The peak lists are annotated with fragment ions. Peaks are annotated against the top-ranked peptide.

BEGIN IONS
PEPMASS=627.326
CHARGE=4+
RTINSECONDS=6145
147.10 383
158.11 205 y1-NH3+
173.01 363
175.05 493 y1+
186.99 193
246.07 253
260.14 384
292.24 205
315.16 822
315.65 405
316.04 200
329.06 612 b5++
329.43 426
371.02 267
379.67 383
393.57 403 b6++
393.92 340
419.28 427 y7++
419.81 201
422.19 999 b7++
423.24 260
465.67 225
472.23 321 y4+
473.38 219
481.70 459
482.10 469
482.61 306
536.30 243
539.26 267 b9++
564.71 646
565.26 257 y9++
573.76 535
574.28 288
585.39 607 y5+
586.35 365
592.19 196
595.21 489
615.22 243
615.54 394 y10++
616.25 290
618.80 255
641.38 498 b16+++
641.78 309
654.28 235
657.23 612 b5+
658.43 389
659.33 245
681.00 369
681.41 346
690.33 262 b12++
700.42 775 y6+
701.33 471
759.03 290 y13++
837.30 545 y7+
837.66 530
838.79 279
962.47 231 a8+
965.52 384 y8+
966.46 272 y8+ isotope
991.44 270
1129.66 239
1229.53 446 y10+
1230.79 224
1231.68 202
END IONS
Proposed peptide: SYRLHEGFSSITYQHDLALLR
Probability: 99%
Also possible: n/a
Calculated mass: 2505.2765 Da
Intensity explained: 39%
Bond coverage: 13 of 20
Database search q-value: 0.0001
Protein: Coagulation factor XII (F12, Q80YC5)
Organism: Mus musculus

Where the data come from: In terms of species, the sample is from Mus musculus. The digest was prepared with trypsin. Fragment tolerance: 0.5 m/z.